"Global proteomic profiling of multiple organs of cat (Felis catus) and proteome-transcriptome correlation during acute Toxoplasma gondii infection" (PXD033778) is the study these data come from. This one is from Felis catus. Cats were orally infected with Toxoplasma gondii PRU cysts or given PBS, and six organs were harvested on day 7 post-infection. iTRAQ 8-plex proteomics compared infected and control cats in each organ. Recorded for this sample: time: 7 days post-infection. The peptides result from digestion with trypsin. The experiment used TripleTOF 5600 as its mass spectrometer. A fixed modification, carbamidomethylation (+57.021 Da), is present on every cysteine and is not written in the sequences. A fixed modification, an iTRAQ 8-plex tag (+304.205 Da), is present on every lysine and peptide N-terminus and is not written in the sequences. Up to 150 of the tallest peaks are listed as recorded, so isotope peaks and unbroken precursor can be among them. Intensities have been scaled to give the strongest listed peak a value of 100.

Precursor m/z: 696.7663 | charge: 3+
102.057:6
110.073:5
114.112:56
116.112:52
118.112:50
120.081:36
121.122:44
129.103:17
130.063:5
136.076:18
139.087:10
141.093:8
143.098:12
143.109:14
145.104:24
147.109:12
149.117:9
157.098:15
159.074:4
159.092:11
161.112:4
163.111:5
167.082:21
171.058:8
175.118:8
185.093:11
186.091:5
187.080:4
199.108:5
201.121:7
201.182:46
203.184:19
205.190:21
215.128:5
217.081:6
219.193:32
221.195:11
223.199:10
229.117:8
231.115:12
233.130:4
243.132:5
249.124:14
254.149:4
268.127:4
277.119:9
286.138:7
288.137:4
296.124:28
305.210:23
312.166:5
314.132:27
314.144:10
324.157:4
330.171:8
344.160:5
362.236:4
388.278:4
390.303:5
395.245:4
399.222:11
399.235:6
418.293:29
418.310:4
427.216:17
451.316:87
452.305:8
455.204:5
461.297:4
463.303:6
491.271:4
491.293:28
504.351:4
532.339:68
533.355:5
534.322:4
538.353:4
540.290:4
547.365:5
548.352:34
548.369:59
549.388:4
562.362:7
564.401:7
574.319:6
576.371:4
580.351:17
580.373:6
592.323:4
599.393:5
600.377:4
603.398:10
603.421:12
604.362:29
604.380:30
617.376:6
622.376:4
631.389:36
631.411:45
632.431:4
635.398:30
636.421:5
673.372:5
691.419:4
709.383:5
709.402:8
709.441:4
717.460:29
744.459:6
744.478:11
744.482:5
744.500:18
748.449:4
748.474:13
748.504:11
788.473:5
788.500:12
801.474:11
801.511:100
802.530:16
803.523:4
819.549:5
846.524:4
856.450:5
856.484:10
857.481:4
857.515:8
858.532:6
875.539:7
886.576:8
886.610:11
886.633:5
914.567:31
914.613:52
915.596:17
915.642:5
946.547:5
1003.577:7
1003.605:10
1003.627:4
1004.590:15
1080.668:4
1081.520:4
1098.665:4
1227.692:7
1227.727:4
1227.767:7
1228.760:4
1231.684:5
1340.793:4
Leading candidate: LNVIGIPSEIISPK
How sure: almost certain, 99%
Also possible: none
PTMs: only the fixed ones; Formula: C82[13C]14H166N22[15N]2O26; Calculated monoisotopic mass: 2087.2816 Da; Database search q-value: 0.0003; Protein match: Rhodanese domain-containing protein (PDPR, A0ABI7W0Z3); Residues whose order the peaks leave open: P7-S8
Fragment matches:
* 451.316 = y1
* 548.369 = y2
* 635.398 = y3
* 748.474 = y4
* 418.293 = b1
* 532.339 = b2
* 631.411 = b3
* 744.500 = b4
* 801.511 = b5
* 914.613 = b6
* 1098.665 = b8
* 1227.727 = b9
* 1340.793 = b10
* 1080.668 = b8-H2O
* 390.303 = a1
* 504.351 = a2
* 603.421 = a3
* 296.124 = internal PSE-H2O
* 314.132 = internal PSE
* 427.216 = internal IPSE
* 305.210 = whole tag
* 114.112 = tag reporter
* 116.112 = tag reporter
* 118.112 = tag reporter
* 121.122 = tag reporter